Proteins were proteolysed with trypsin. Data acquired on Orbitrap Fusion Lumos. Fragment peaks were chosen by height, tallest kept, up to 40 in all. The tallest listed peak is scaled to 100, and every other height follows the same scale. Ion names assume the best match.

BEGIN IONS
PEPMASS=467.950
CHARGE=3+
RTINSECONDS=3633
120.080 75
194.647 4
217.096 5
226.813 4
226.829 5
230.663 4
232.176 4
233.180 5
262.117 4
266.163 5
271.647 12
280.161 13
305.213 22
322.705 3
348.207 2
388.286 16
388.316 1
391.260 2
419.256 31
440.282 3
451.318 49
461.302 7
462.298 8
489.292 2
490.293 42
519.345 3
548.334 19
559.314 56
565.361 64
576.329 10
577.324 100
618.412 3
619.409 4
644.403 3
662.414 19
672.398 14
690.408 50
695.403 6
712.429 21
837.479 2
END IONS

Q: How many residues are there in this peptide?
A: It contains 7 residues.

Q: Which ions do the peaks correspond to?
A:
120.080 → imm. F
262.117 → int FN
305.213 → intact tag
348.207 → y3-NH3++
391.260 → a1
419.256 → b1
451.318 → y1
462.298 → a2
490.293 → b2
548.334 → y2-NH3
559.314 → b3-H2O
565.361 → y2
577.324 → b3
662.414 → a4
672.398 → b4-H2O
690.408 → b4
695.403 → y3-NH3
712.429 → y3
837.479 → b5

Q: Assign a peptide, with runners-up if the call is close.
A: (tmtpro)-NASLFNK(tmtpro)
Conf.: 99%

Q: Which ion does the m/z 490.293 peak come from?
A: That's b2 at m/z 490.293, in other words the first 2 residues (NA), charge 1+.

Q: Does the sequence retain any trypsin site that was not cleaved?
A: None.

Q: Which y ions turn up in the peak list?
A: y1, y2 and y3.